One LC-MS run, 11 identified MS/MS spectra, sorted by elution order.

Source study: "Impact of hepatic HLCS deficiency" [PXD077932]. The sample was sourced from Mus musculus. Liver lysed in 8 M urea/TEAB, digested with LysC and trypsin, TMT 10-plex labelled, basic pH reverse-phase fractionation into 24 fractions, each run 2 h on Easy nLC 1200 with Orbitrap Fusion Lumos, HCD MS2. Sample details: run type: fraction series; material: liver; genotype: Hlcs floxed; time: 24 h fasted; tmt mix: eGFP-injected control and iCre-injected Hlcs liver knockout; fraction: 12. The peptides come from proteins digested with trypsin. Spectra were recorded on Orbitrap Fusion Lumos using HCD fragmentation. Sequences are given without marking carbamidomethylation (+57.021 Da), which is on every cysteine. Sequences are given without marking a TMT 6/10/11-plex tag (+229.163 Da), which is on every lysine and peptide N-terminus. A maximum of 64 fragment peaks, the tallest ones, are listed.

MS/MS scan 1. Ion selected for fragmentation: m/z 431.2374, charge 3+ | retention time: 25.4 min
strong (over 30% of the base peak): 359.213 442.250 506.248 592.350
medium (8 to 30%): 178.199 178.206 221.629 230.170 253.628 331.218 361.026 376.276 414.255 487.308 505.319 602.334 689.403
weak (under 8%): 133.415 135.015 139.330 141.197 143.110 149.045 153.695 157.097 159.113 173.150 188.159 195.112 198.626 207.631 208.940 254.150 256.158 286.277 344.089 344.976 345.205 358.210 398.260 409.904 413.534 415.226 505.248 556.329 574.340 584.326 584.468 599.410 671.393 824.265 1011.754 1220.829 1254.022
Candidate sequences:
- EM[+15.9949]PPSEK [0.99]
Mods: oxidation on M2 | Chemical formula: C50[13C]8H96N10[15N]2O18S | Backbone bonds with an ion: 6 of 6 | Residues the ladder does not order: none
Peak identities:
- 195.112: internal PP
- 230.170: cleaved tag
- 331.218: a1
- 345.205: y4++
- 359.213: b1
- 376.276: y1
- 409.904: precursor-CH4SO+++
- 442.250: b2-CH4SO
- 487.308: y2-H2O
- 505.319: y2
- 506.248: b2
- 574.340: y3-H2O
- 592.350: y3
- 671.393: y4-H2O
- 689.403: y4

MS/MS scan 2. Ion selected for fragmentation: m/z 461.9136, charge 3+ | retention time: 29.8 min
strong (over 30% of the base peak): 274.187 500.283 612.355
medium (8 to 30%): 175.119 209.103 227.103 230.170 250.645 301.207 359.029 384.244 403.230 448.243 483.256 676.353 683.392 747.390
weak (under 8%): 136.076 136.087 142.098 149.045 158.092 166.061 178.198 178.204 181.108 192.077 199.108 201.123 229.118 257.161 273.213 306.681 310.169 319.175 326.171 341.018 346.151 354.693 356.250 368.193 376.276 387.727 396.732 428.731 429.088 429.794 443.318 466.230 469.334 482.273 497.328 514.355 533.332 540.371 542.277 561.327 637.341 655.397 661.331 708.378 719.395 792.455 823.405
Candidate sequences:
- AM[+15.9949]LDAHPEVR [0.99]
Mods: oxidation on M2 | Chemical formula: C56[13C]4H99N16[15N]O18S | Backbone bonds with an ion: 9 of 9 | Residues the ladder does not order: none
Peak identities:
- 158.092: y1-NH3
- 175.119: y1
- 181.108: internal AH-CO
- 199.108: internal PE-CO
- 201.123: internal LD-CO
- 209.103: internal AH
- 227.103: internal PE
- 229.118: internal LD
- 230.170: cleaved tag
- 250.645: y4++
- 257.161: y2-NH3
- 273.213: a1
- 274.187: y2
- 301.207: b1
- 310.169: y5-H2O++
- 319.175: y5++
- 326.171: internal PEV
- 354.693: y6++
- 384.244: b2-CH4SO
- 403.230: y3
- 448.243: b2
- 482.273: y4-H2O
- 483.256: y4-NH3
- 497.328: b3-CH4SO
- 500.283: y4
- 533.332: a3
- 561.327: b3
- 612.355: b4-CH4SO
- 637.341: y5
- 676.353: b4
- 683.392: b5-CH4SO
- 708.378: y6
- 719.395: a5
- 747.390: b5
- 823.405: y7

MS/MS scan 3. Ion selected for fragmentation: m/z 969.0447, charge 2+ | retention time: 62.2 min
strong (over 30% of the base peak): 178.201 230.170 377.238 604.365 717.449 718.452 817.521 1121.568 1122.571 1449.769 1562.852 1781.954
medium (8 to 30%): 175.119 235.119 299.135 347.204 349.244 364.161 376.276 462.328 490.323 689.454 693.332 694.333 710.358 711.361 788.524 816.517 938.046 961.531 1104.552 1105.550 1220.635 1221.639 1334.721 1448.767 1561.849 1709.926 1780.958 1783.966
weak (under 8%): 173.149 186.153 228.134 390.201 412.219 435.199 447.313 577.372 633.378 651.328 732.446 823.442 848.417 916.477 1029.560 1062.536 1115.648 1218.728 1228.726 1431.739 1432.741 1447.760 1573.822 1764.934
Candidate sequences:
- FINLVPSNLPHEATR [0.99]
Mods: only the fixed ones | Chemical formula: C85[13C]4H142N23[15N]O24 | Backbone bonds with an ion: 9 of 14 | Residues the ladder does not order: P6-N8, P10-E12, A13-T14
Peak identities:
- 175.119: y1
- 230.170: cleaved tag
- 299.135: internal PSN
- 347.204: y3
- 349.244: a1
- 364.161: internal PHE
- 377.238: b1
- 412.219: internal PSNL
- 435.199: internal PHEA
- 462.328: a2
- 490.323: b2
- 604.365: b3
- 689.454: a4
- 693.332: y6-NH3
- 710.358: y6
- 717.449: b4
- 788.524: a5
- 816.517: b5
- 823.442: y7
- 1104.552: y10-NH3
- 1121.568: y10
- 1220.635: y11
- 1447.760: y13

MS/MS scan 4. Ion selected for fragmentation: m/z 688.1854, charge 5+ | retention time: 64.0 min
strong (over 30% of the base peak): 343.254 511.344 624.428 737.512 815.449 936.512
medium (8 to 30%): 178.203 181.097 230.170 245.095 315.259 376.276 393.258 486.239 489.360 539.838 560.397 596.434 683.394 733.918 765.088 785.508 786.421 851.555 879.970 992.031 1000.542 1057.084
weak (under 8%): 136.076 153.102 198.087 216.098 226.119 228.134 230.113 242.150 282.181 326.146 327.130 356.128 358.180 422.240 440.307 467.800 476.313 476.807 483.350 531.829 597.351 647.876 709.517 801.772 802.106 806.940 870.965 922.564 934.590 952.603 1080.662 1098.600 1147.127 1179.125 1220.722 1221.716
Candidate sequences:
- IPALLNTQPM[+15.9949]LQLEYTATDRHPQALK [0.99]
Mods: oxidation on M10 | Chemical formula: C148[13C]8H256N38[15N]2O44S | Backbone bonds with an ion: 23 of 25 | Residues the ladder does not order: P9-M10, P22-Q23
Peak identities:
- 136.076: immonium Y
- 198.087: internal NT-H2O
- 216.098: internal NT
- 226.119: internal QP
- 228.134: internal LN
- 230.113: internal TQ
- 230.170: cleaved tag
- 242.150: internal LQ
- 245.095: internal PM[+15.9949]
- 282.181: internal PAL
- 315.259: a1
- 343.254: b1
- 358.180: internal PM[+15.9949]L
- 376.276: y1
- 393.258: y5++
- 440.307: b2
- 483.350: a3
- 486.239: internal QPM[+15.9949]L
- 489.360: y2
- 511.344: b3
- 539.838: y7++
- 560.397: y3
- 596.434: a4
- 597.351: y8++
- 624.428: b4
- 647.876: y9++
- 683.394: y10++
- 709.517: a5
- 733.918: y11++
- 737.512: b5
- 785.508: y5
- 786.421: y18+++
- 806.940: y12-NH3++
- 815.449: y12++
- 851.555: b6
- 870.965: y13-H2O++
- 879.970: y13++
- 922.564: y6
- 934.590: b7-H2O
- 936.512: y14++
- 952.603: b7
- 992.031: y15-NH3++
- 1000.542: y15++
- 1057.084: y16++
- 1080.662: b8
- 1147.127: y18-CH4SO++
- 1179.125: y18++

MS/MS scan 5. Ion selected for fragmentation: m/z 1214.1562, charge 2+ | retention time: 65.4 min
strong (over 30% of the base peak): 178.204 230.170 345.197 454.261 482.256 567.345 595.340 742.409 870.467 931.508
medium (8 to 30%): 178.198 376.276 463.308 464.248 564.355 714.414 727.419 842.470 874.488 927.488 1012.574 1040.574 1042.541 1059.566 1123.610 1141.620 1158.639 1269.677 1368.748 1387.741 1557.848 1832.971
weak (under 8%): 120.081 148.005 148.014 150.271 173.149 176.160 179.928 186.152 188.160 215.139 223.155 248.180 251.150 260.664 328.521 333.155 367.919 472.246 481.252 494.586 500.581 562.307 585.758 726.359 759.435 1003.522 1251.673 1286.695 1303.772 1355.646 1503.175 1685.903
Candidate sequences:
- DHIFQGLTQVQGFYTSK [0.99]
Mods: only the fixed ones | Chemical formula: C106[13C]8H173N25[15N]2O31 | Backbone bonds with an ion: 16 of 16 | Residues the ladder does not order: none
Peak identities:
- 120.081: immonium F
- 215.139: internal LT
- 223.155: internal HI-CO
- 230.170: cleaved tag
- 251.150: internal HI
- 333.155: internal FQG
- 345.197: b1
- 376.276: y1
- 454.261: a2
- 463.308: y2
- 464.248: b2-H2O
- 482.256: b2
- 562.307: b8-H2O++
- 564.355: y3
- 567.345: a3
- 595.340: b3
- 714.414: a4
- 727.419: y4
- 742.409: b4
- 842.470: a5
- 870.467: b5
- 874.488: y5
- 927.488: b6
- 931.508: y6
- 1012.574: a7
- 1040.574: b7
- 1042.541: y7-NH3
- 1059.566: y7
- 1123.610: b8-H2O
- 1141.620: b8
- 1158.639: y8
- 1251.673: b9-H2O
- 1269.677: b9
- 1286.695: y9
- 1368.748: b10
- 1387.741: y10
- 1557.848: y12
- 1685.903: y13
- 1832.971: y14

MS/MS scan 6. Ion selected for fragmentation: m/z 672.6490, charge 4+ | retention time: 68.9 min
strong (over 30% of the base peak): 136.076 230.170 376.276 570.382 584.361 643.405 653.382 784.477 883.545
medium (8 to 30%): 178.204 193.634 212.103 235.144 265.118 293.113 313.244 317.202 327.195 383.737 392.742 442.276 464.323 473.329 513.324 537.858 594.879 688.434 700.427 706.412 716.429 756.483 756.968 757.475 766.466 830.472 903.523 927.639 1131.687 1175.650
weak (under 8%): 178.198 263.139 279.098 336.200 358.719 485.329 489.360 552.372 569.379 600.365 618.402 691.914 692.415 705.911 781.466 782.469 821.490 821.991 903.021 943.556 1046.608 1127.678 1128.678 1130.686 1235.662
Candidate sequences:
- SPVASIVYELNPNFKPPK [0.99]
Mods: only the fixed ones | Chemical formula: C118[13C]12H206N25[15N]3O32 | Backbone bonds with an ion: 15 of 17 | Residues the ladder does not order: P2-V3, S5-I6
Peak identities:
- 136.076: immonium Y
- 212.103: internal NP
- 230.170: cleaved tag
- 235.144: internal VY-CO
- 263.139: internal VY
- 265.118: internal YE-CO
- 293.113: internal YE
- 317.202: b1
- 376.276: y1
- 464.323: y4++
- 473.329: y2
- 485.329: a3
- 513.324: b3
- 537.858: y5++
- 552.372: y3-H2O
- 570.382: y3
- 584.361: b4
- 594.879: y6++
- 643.405: y7++
- 653.382: b5-H2O
- 691.914: y8-NH3++
- 692.415: y8-NH3++ iso1
- 700.427: y8++
- 716.429: internal PNFK
- 756.483: a6
- 756.968: y9++
- 766.466: b6-H2O
- 784.477: b6
- 821.490: y10++
- 821.991: y10++ iso1
- 883.545: b7
- 903.021: y11++
- 903.523: y11++ iso1
- 927.639: y4
- 943.556: y12-H2O++
- 1046.608: b8
- 1175.650: b9

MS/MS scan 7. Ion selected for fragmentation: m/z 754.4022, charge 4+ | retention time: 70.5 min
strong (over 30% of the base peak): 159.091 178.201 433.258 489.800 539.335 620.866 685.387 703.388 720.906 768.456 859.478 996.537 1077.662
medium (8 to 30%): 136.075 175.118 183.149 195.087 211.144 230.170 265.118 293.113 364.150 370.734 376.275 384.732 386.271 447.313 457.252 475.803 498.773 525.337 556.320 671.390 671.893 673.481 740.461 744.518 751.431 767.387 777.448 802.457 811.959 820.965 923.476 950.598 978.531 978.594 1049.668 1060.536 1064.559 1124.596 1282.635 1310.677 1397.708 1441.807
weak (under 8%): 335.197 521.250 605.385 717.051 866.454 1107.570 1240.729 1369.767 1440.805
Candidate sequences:
- RPEGVPLVYEALSWQHGVFVGAAM[+15.9949]R [0.99]
Mods: oxidation on M24 | Chemical formula: C135[13C]4H213N36[15N]O36S | Backbone bonds with an ion: 17 of 24 | Residues the ladder does not order: P2-G4, W14-Q15, F19-V20, G21-M24
Peak identities:
- 136.075: immonium Y
- 159.091: immonium W
- 175.118: y1
- 183.149: internal PL-CO
- 195.087: internal HG
- 211.144: internal PL
- 230.170: cleaved tag
- 265.118: internal YE-CO
- 293.113: internal YE
- 335.197: b4++
- 364.150: internal YEA
- 384.732: b5++
- 386.271: b1
- 433.258: b6++
- 457.252: y5-CH4SO
- 489.800: b7++
- 521.250: y5
- 539.335: b8++
- 556.320: y6-CH4SO
- 620.866: b9++
- 685.387: b10++
- 703.388: y7-CH4SO
- 717.051: b17+++
- 720.906: b11++
- 740.461: a5
- 751.431: b5-NH3
- 767.387: y7
- 768.456: b5
- 777.448: b12++
- 802.457: y8-CH4SO
- 811.959: b13-H2O++
- 820.965: b13++
- 859.478: y9-CH4SO
- 866.454: y8
- 923.476: y9
- 950.598: a7
- 978.594: b7
- 996.537: y10-CH4SO
- 1049.668: a8
- 1060.536: y10
- 1077.662: b8
- 1124.596: y11-CH4SO
- 1240.729: b9
- 1310.677: y12-CH4SO
- 1369.767: b10
- 1397.708: y13-CH4SO
- 1440.805: b11
- 1441.807: b11 iso1

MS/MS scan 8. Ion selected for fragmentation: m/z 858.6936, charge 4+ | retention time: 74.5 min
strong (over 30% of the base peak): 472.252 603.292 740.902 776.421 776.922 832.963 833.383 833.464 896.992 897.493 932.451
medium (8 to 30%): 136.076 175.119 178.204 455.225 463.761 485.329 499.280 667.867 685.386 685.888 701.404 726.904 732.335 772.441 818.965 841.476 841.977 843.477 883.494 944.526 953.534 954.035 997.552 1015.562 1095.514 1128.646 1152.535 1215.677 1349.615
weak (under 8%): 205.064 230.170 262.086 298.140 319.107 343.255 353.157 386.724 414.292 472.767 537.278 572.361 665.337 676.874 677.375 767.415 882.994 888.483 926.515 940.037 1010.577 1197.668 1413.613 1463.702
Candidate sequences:
- LAASEAATAISHQAIQILGGM[+15.9949]GYVTEMPAER [0.99]
Mods: oxidation on M21 | Chemical formula: C145[13C]4H244N39[15N]O48S2 | Backbone bonds with an ion: 26 of 30 | Residues the ladder does not order: G19-M21, P28-E30
Peak identities:
- 136.076: immonium Y
- 175.119: y1
- 205.064: internal GM[+15.9949]
- 230.170: cleaved tag
- 262.086: internal GGM[+15.9949]
- 298.140: internal PAE
- 319.107: internal GGM[+15.9949]G
- 343.255: b1
- 353.157: internal SHQ
- 414.292: b2
- 455.225: y4-NH3
- 472.252: y4
- 485.329: b3
- 572.361: b4
- 603.292: y5
- 667.867: b12-H2O++
- 676.874: b12++
- 677.375: b12++ iso1
- 701.404: b5
- 732.335: y6
- 740.902: b13++
- 767.415: b14-H2O++
- 772.441: b6
- 776.421: b14++
- 776.922: b14++ iso1
- 832.963: b15++
- 833.383: y7
- 833.464: b15++ iso1
- 843.477: b7
- 888.483: b16-NH3++
- 896.992: b16++
- 897.493: b16++ iso1
- 926.515: b8-H2O
- 932.451: y8
- 944.526: b8
- 953.534: b17++
- 954.035: b17++ iso1
- 997.552: b9-H2O
- 1015.562: b9
- 1095.514: y9
- 1128.646: b10
- 1152.535: y10
- 1197.668: b11-H2O
- 1215.677: b11
- 1349.615: y13-CH4SO
- 1413.613: y13

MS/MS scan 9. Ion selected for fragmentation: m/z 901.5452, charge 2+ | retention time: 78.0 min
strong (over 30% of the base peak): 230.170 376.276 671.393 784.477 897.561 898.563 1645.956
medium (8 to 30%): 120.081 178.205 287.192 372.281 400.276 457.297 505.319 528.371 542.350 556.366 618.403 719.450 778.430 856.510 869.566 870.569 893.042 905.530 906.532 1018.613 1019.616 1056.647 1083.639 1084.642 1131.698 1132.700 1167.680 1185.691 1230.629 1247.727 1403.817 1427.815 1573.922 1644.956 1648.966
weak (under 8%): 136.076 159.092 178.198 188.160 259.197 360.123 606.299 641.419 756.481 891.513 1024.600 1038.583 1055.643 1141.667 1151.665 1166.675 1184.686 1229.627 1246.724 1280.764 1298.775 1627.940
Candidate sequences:
- GLGVDLLWTLEK [0.99]
Mods: only the fixed ones | Chemical formula: C79[13C]8H142N16[15N]2O22 | Backbone bonds with an ion: 11 of 11 | Residues the ladder does not order: none
Peak identities:
- 159.092: immonium W
- 230.170: cleaved tag
- 259.197: a1
- 287.192: b1
- 372.281: a2
- 376.276: y1
- 400.276: b2
- 457.297: b3
- 505.319: y2
- 528.371: a4
- 556.366: b4
- 618.403: y3
- 671.393: b5
- 719.450: y4
- 756.481: a6
- 784.477: b6
- 869.566: a7
- 870.569: a7 iso1
- 897.561: b7
- 898.563: b7 iso1
- 905.530: y5
- 906.532: y5 iso1
- 1018.613: y6
- 1055.643: a8
- 1083.639: b8
- 1131.698: y7
- 1166.675: b9-H2O
- 1184.686: b9
- 1246.724: y8

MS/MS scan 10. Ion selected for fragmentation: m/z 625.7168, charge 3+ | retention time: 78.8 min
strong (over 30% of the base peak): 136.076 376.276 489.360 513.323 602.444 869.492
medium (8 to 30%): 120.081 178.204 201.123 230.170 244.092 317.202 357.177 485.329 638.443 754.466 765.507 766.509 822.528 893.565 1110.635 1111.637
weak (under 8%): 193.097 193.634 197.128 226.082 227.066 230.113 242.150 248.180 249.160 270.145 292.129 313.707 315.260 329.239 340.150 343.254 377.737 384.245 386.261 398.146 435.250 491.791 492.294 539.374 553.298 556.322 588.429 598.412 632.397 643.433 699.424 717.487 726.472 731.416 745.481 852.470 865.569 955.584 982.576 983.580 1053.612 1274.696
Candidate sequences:
- SPVLQDIAGYLLK [0.99]
Mods: only the fixed ones | Chemical formula: C82[13C]8H149N17[15N]2O23 | Backbone bonds with an ion: 10 of 12 | Residues the ladder does not order: P2-V3, L4-Q5
Peak identities:
- 136.076: immonium Y
- 197.128: internal PV
- 230.170: cleaved tag
- 242.150: internal LQ
- 244.092: internal QD
- 292.129: internal AGY
- 317.202: b1
- 357.177: internal LQD
- 376.276: y1
- 386.261: a2
- 485.329: a3
- 489.360: y2
- 513.323: b3
- 553.298: internal PVLQD
- 602.444: y3
- 726.472: a5
- 754.466: b5
- 765.507: y4
- 822.528: y5
- 852.470: b6-NH3
- 869.492: b6
- 893.565: y6
- 982.576: b7
- 983.580: b7 iso1
- 1053.612: b8
- 1110.635: b9
- 1111.637: b9 iso1

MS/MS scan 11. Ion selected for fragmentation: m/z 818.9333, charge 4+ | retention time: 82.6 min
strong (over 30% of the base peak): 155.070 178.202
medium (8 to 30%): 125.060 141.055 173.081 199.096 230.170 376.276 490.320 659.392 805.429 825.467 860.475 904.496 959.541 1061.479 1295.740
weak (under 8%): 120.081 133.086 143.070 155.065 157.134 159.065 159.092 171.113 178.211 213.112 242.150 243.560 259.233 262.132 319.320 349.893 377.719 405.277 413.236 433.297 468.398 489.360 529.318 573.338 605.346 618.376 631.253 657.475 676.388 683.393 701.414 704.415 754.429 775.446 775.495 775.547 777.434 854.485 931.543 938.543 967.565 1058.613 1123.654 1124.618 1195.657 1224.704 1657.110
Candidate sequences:
- LPGEGAALADACEAMVAVMAALGVAVDGGK [0.90]
Mods: only the fixed ones | Chemical formula: C135[13C]8H240N34[15N]2O44S3 | Backbone bonds with an ion: 13 of 29 | Residues the ladder does not order: L1-G5, A9-D10, C12-L22, G23-V24
Peak identities:
- 230.170: cleaved tag
- 376.276: y1
- 433.297: y2
- 490.320: y3
- 605.346: y4
- 683.393: b5
- 704.415: y5
- 754.429: b6
- 775.446: y6
- 825.467: b7
- 931.543: y8
- 938.543: b8
- 1124.618: b10
- 1195.657: b11